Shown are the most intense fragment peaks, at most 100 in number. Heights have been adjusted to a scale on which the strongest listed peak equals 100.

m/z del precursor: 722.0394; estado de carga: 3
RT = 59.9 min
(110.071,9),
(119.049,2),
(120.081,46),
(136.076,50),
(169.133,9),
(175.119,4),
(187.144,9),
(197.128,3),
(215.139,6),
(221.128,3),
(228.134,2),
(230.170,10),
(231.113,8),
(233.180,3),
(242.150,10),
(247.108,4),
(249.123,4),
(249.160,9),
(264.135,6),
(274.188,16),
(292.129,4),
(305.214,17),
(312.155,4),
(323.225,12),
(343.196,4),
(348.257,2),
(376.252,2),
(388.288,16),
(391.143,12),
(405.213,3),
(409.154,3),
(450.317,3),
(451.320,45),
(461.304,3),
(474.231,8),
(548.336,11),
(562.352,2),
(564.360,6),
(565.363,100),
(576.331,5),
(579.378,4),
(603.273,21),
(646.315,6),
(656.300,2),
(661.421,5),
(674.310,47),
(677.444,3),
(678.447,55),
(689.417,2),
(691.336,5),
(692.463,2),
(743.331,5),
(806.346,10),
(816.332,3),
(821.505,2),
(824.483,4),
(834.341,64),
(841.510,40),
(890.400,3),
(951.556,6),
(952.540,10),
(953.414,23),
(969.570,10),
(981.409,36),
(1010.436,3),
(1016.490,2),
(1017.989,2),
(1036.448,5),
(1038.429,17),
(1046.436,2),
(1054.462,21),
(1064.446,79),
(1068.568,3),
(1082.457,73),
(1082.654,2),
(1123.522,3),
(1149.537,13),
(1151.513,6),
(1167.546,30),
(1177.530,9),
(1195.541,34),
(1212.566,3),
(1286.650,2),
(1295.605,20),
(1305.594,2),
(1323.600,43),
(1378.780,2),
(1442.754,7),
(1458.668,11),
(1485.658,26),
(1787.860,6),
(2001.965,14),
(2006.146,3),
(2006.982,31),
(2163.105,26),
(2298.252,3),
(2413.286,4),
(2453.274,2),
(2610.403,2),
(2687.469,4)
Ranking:
1) RSTEEAC(cam)FTLQYLNK(tmtpro) (secure)
PTMs: carbamidomethylation on C7 and a TMTpro tag on K15 | Elemental formula: C88[13C]7H151N23[15N]2O30S | Explained intensity: 74% | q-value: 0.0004 | Species: Rattus norvegicus | Residues the ladder does not order: R1-E4
Peak assignments: imm F 120.081, imm Y 136.076, int. TL-CO 187.144, int. TL-H2O 197.128, int. TL 215.139, int. FT-CO 221.128, int. LN 228.134, int. FT-H2O 231.113, int. LQ 242.150, int. FT 249.123, int. QY-CO 264.135, int. QY 292.129, whole tag 305.214, int. TLQ 343.196, int. C(cam)FT-H2O 391.143, int. LQY 405.213, int. C(cam)FT 409.154, y1 451.320, b4 474.231, y2-NH3 548.336, y2 565.363, b5 603.273, a6 646.315, b6-H2O 656.300, y3-NH3 661.421, b6 674.310, y3 678.447, a7 806.346, b7-H2O 816.332, y4-NH3 824.483, b7 834.341, y4 841.510, y5-NH3 952.540, a8 953.414, y5 969.570, b8 981.409, a9 1054.462, b9-H2O 1064.446, b9 1082.457, y6 1082.654, a10 1167.546, b10-H2O 1177.530, b10 1195.541, a11 1295.605, b11-H2O 1305.594, b11 1323.600

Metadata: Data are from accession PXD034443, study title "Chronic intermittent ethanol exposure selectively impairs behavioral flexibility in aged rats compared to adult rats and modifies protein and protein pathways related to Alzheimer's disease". The sample was prepared from Rattus norvegicus. The sample: material: hippocampus; time: young adult (8 weeks old at start); tmt mix: ethanol gavage and water gavage rats; fraction: 23. Proteins were cut into peptides with trypsin. Instrument of acquisition: Q Exactive HF.